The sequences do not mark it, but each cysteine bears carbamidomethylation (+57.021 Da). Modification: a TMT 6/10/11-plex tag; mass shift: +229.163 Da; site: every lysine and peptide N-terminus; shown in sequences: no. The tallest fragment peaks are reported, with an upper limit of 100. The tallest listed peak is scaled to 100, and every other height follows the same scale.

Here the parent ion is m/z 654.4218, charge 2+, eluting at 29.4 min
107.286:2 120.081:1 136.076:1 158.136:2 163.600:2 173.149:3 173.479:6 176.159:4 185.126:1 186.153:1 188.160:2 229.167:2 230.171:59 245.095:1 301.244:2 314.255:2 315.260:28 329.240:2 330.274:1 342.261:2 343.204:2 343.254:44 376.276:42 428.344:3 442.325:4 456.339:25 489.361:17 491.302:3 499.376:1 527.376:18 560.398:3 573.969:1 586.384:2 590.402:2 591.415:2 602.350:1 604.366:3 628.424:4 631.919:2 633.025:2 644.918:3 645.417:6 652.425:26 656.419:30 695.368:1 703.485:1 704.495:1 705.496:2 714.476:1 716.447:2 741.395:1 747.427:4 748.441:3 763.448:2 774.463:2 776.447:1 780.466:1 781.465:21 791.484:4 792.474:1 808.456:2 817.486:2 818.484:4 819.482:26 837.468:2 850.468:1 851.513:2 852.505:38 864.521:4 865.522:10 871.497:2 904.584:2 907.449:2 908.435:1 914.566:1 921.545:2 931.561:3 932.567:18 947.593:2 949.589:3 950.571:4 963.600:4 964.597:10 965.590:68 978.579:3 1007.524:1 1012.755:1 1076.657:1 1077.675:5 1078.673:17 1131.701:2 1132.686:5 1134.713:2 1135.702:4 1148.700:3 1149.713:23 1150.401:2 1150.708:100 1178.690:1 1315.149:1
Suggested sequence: ILAEYIK
Estimated probability: 99%
Competing matches: none close
PTMs: only the fixed ones; Monoisotopic mass: 1306.8266 Da; Explained intensity: 59%; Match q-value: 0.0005; Neutral mass: 1306.829 Da; Residues the ladder does not order: none
Interpreted peaks: 965.590 y6, 230.171 whole tag, 343.254 b1, 376.276 y1, 852.505 y5, 656.419 b4, 315.260 a1, 819.482 b5, 652.425 y3, 456.339 b2, 781.465 y4, 932.567 b6, 527.376 b3, 489.361 y2, 645.417 precursor-18(2+), 791.484 a5, 628.424 a4, 428.344 a2, 136.076 immonium Y

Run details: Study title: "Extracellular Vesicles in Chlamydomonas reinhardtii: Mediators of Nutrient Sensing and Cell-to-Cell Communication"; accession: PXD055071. The sample derives from Chlamydomonas reinhardtii. The sample: material: extracellular vesicles from culture medium. Digest: trypsin. Setup: Orbitrap Fusion, HCD.